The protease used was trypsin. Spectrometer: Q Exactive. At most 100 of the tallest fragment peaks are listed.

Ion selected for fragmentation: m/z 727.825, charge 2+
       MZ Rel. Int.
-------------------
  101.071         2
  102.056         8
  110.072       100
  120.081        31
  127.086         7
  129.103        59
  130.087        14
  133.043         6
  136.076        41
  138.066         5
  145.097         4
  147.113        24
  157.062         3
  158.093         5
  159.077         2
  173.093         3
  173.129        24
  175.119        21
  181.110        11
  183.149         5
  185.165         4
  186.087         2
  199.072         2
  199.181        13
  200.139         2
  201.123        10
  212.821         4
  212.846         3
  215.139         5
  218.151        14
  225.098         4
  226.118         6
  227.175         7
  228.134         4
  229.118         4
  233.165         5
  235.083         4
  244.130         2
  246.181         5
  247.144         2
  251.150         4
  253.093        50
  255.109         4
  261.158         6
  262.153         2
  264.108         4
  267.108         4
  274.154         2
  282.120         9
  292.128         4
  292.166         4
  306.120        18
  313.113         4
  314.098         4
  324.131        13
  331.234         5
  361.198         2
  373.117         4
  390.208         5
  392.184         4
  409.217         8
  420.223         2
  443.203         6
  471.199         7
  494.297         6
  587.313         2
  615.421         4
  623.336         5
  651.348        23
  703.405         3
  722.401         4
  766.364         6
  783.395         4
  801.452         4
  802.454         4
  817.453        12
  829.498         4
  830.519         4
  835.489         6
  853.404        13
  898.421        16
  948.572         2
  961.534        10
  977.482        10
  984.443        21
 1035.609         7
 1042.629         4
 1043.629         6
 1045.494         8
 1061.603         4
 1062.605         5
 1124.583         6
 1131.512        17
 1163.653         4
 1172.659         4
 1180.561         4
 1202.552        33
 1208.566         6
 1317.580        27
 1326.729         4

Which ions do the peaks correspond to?
m/z 175.119: y1+
m/z 409.217: y3+
m/z 651.348: y5+
m/z 766.364: y6+
m/z 853.404: y7+
m/z 984.443: y8+
m/z 1131.512: y9+
m/z 1202.552: y10+
m/z 1317.580: y11+
m/z 253.093: b2+
m/z 324.131: b3+
m/z 471.199: b4+
m/z 158.093: y1-NH3+
m/z 235.083: b2-H2O+
m/z 306.120: b3-H2O+
m/z 225.098: a2+
m/z 443.203: a4+
m/z 201.123: internal DL-CO
m/z 229.118: internal DL
m/z 102.056: imm(E)
m/z 110.072: imm(H)
m/z 120.081: imm(F)
m/z 136.076: imm(Y)

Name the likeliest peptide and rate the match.
HDAFMSDLEAYR
Estimated confidence: high, 99%

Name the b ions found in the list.
b2, b3 and b4.

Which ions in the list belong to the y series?
y1, y3, y5, y6, y7, y8, y9, y10 and y11.

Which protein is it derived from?
SH3 domain-containing protein (DPMN_194384, A0A9D3XYY4), residues 543 to 554; it is shared, with other genes numbering 1.

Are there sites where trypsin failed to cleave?
None.